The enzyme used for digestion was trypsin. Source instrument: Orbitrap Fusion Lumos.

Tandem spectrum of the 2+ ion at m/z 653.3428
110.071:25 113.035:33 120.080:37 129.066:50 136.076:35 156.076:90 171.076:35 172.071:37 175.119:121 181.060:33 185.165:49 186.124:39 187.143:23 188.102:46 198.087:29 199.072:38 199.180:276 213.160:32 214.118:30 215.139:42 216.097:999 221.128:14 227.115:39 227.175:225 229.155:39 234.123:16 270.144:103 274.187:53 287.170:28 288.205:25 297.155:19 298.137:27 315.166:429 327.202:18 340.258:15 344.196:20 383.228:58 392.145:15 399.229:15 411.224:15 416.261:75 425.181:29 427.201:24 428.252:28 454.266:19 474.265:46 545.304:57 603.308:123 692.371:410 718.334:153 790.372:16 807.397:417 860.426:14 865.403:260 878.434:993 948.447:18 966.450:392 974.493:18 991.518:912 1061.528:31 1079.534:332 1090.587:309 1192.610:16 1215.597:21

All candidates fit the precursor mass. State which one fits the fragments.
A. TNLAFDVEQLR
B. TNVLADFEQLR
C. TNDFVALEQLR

Result: B, TNVLADFEQLR. Per candidate, the matched b and y ions number 6 for A, 12 for B and 6 for C.

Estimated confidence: 0.99
Ion assignments:
- 175.119: y1+
- 288.205: y2+
- 416.261: y3+
- 545.304: y4+
- 692.371: y5+
- 807.397: y6+
- 878.434: y7+
- 991.518: y8+
- 1090.587: y9+
- 216.097: b2+
- 315.166: b3+
- 428.252: b4+
- 790.372: y6-NH3+
- 860.426: y7-H2O+
- 974.493: y8-NH3+
- 198.087: b2-H2O+
- 199.072: b2-NH3+
- 297.155: b3-H2O+
- 298.137: b3-NH3+
- 411.224: b4-NH3+
- 188.102: a2+
- 287.170: a3+
- 185.165: int(VL-CO)
- 186.124: int(NV-CO)
- 213.160: int(VL)
- 214.118: int(NV)
- 327.202: int(NVL)
- 392.145: int(DFE)
- 120.080: Imm-F